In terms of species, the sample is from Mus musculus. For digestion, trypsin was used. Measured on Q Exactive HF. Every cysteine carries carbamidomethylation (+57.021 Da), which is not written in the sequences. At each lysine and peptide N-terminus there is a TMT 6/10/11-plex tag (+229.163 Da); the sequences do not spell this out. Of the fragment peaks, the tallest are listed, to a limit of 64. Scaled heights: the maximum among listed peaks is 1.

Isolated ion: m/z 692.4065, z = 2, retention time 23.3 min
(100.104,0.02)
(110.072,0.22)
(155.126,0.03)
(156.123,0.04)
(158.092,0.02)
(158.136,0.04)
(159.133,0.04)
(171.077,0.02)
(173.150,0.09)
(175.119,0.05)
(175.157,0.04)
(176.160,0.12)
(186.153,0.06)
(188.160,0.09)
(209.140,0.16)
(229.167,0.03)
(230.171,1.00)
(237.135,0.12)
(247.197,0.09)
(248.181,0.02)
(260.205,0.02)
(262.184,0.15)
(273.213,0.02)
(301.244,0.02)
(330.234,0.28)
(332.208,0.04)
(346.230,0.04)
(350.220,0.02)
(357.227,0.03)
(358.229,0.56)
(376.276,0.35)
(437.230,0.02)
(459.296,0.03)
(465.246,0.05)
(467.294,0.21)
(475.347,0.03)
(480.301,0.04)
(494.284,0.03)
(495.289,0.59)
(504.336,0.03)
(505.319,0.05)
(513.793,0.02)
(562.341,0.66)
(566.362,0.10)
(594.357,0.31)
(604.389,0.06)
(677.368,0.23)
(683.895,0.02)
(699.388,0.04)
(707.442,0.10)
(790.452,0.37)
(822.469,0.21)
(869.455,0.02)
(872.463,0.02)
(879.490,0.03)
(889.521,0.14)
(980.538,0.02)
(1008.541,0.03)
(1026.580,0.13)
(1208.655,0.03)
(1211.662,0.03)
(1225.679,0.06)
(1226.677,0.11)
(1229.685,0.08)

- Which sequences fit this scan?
  * QHVIDGEK (very high)

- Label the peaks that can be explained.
  110.072 imm(H) | 209.140 int. HV-CO | 230.171 cleaved tag | 237.135 int. HV | 330.234 a1 | 350.220 int. HVI | 358.229 b1 | 376.276 y1 | 465.246 int. HVID | 467.294 a2 | 495.289 b2 | 505.319 y2 | 513.793 y7 2+ | 562.341 y3 | 566.362 a3 | 594.357 b3 | 677.368 y4 | 683.895 p-NH3 2+ | 707.442 b4 | 790.452 y5 | 822.469 b5 | 879.490 b6 | 889.521 y6 | 980.538 a7 | 1008.541 b7 | 1026.580 y7

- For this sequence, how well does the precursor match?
  The computed m/z is 692.4035; the error is therefore +4.4 ppm.